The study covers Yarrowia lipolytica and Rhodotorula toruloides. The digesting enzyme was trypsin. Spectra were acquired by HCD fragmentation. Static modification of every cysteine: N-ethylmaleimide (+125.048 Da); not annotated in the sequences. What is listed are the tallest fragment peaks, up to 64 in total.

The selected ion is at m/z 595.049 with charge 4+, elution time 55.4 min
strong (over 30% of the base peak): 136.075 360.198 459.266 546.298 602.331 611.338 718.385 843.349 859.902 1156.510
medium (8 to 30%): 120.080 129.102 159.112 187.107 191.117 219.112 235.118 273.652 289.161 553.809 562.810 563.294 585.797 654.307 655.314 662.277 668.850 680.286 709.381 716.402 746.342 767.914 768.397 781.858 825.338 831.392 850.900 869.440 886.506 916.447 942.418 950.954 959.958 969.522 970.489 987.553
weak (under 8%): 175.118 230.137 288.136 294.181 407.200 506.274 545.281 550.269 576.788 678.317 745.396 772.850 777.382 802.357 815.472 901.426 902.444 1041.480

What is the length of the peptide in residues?
Peptide length = 22 residues.

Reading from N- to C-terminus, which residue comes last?
Arginine, i.e. R.

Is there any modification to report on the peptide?
Modifications to report: none.

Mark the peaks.
175.118 -> y1, 289.161 -> y2, 360.198 -> y3, 459.266 -> y4, 230.137 -> y4 2+, 546.298 -> y5, 273.652 -> y5 2+, 716.402 -> y7, 815.472 -> y8, 886.506 -> y9, 987.553 -> y10, 562.810 -> y11 2+, 611.338 -> y12 2+, 668.850 -> y13 2+, 718.385 -> y14 2+, 767.914 -> y15 2+, 680.286 -> b6, 843.349 -> b7, 942.418 -> b8, 1041.480 -> b9, 1156.510 -> b10, 746.342 -> b13 2+, 781.858 -> b14 2+, 831.392 -> b15 2+, 859.902 -> b16 2+, 916.447 -> b17 2+, 959.958 -> b18 2+, 553.809 -> y11-H2O 2+, 602.331 -> y12-H2O 2+, 709.381 -> y14-H2O 2+, 662.277 -> b6-H2O, 825.338 -> b7-H2O, 772.850 -> b14-H2O 2+, 850.900 -> b16-H2O 2+, 950.954 -> b18-H2O 2+, 159.112 -> internal SV-CO, 187.107 -> internal SV, 235.118 -> internal PH, 407.200 -> internal PHTA, 506.274 -> internal PHTAV, 563.294 -> internal PHTAVG, 136.075 -> Y immonium

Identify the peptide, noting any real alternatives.
KDEYGSYVVDPHTAVGLSVANR
P(correct): 0.99

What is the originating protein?
threonine synthase (FGENESH: predicted gene_11.46, A0A0K3CJ45, Rhodotorula toruloides), residues 493 to 514 (other genes whose proteins hold it: 3).

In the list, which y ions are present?
y1, y2, y3, y4, y5, y7, y8, y9, y10, y11, y12, y13, y14 and y15.

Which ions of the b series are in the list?
b6, b7, b8, b9, b10, b13, b14, b15, b16, b17 and b18.